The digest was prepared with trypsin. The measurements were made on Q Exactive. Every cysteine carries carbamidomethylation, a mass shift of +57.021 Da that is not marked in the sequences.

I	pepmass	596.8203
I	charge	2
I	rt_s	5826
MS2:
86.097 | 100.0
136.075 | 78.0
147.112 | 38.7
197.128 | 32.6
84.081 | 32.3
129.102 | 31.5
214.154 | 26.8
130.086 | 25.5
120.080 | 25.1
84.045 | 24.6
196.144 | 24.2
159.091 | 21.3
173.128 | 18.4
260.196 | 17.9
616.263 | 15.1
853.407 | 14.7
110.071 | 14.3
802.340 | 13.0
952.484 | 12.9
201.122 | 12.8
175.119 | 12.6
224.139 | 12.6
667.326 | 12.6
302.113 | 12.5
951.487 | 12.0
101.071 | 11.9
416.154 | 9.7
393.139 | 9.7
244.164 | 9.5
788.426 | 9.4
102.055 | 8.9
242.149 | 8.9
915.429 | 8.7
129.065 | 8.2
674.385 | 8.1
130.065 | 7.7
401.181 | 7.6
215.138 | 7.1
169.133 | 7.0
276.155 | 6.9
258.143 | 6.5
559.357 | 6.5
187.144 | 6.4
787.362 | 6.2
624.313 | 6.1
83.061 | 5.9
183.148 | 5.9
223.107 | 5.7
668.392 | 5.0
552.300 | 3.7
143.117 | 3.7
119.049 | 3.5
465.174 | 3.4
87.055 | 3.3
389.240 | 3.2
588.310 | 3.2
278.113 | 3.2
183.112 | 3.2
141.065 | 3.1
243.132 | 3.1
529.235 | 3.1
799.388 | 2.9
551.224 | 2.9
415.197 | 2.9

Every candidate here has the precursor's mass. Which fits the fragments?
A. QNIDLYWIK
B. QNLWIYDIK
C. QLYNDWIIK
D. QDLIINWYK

C
Matched ions (b and y): 2 for A, 2 for B, 7 for C and 1 for D.

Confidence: very strong
Peaks accounted for: imm L/I (86.097) | imm Y (136.075) | y1 (147.112) | imm K-NH3 (84.081) | y1-H2O (129.102) | a2 (214.154) | y1-NH3 (130.086) | imm Q-NH3 (84.045) | imm W (159.091) | y2 (260.196) | y7 M+1 (952.484) | b2-H2O (224.139) | internal-DW (302.113) | y7 (951.487) | a1 (101.071) | internal-NDW (416.154) | internal-YND (393.139) | y6 (788.426) | b2 (242.149) | b7-H2O (915.429) | y5 (674.385) | y4 (559.357) | imm N (87.055) | parent-NH3++ (588.310) | internal-YN (278.113) | internal-NDWI (529.235) | internal-DWI (415.197)